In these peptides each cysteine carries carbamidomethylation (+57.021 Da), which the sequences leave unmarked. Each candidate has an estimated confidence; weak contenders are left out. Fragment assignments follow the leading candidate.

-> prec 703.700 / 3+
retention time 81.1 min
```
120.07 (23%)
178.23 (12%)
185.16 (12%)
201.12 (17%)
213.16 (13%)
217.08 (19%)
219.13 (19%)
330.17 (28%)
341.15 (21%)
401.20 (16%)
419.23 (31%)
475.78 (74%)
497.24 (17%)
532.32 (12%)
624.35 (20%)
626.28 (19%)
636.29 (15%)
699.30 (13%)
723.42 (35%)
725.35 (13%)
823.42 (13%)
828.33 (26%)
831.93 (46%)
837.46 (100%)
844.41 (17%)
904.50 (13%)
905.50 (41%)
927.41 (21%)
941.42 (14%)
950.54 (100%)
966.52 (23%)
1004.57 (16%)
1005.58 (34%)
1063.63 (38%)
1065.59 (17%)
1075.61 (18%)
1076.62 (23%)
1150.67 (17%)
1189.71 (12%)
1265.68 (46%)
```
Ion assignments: 120.07 is y1; 219.13 is y2; 844.41 is y8; 624.35 is b5; 723.42 is b6; 837.46 is b7; 419.23 is b7++; 950.54 is b8; 475.78 is b8++; 1063.63 is b9; 532.32 is b9++; 1265.68 is b11; 831.93 is b15++; 201.12 is y2-H2O; 330.17 is y3-H2O; 941.42 is y9-H2O; 823.42 is b15-NH3++; 185.16 is int(LV-CO); 213.16 is int(LV); 341.15 is int(PDQ); 497.24 is int(PDQGV); 626.28 is int(PDQGVE)
Candidate: RPQELVNLLSDPDQGVEVT
Reliability: 99%
Competing matches: none close
Modified residues: none; Molecular formula: C90H149N25O33; Bond coverage: 9 of 18; Protein: Inter-alpha-trypsin inhibitor heavy chain H4 (ITIH4, Q3T052); Termini: one end was not made by the enzyme; Residues whose order the peaks leave open: R1-L5, S10-D11, P12-G15, V16-E17

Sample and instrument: The specimen is from Mus musculus. Sample conditions: strain: MIN6; material: small extracellular vesicles from beta cells. Proteolysis: trypsin. MS2 spectra: HCD, acquired on Orbitrap Fusion Lumos.